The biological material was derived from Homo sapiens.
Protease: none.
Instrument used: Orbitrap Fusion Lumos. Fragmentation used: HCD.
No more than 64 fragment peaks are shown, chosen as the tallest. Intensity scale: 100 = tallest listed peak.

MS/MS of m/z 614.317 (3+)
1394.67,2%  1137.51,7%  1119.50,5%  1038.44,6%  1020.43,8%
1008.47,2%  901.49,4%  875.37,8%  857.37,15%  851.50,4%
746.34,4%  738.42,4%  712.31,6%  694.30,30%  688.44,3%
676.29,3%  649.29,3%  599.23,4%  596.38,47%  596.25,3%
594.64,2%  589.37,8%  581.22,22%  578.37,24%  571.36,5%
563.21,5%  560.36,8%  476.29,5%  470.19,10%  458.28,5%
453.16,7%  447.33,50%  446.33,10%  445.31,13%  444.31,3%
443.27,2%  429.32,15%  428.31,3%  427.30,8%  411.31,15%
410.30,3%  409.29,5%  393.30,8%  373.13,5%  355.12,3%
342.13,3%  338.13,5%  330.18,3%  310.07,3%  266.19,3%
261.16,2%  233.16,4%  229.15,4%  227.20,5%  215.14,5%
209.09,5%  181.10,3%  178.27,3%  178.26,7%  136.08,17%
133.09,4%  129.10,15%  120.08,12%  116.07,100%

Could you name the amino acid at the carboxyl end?
The residue is proline (P).

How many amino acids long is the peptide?
The peptide has 15 residues.

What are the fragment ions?
116.07 = y(1), 120.08 = immonium F, 136.08 = immonium Y, 209.09 = b(2)-H2O, 229.15 = y(2), 233.16 = int FL-CO, 261.16 = int FL, 338.13 = b(3)-H2O, 342.13 = int PED, 355.12 = int EDQ-H2O, 373.13 = int EDQ, 453.16 = b(4)-H2O, 470.19 = int PEDQ, 476.29 = int KFLS, 581.22 = b(5)-H2O, 599.23 = b(5), 694.30 = b(6)-H2O, 712.31 = b(6), 746.34 = int PEDQLY, 857.37 = b(7)-H2O, 875.37 = b(7), 1020.43 = b(8)-H2O, 1038.44 = b(8), 1119.50 = b(9)-H2O, 1137.51 = b(9), 1394.67 = b(11)-H2O

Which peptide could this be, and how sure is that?
- EPEDQLYYVKFLSLP (near certain, 99%)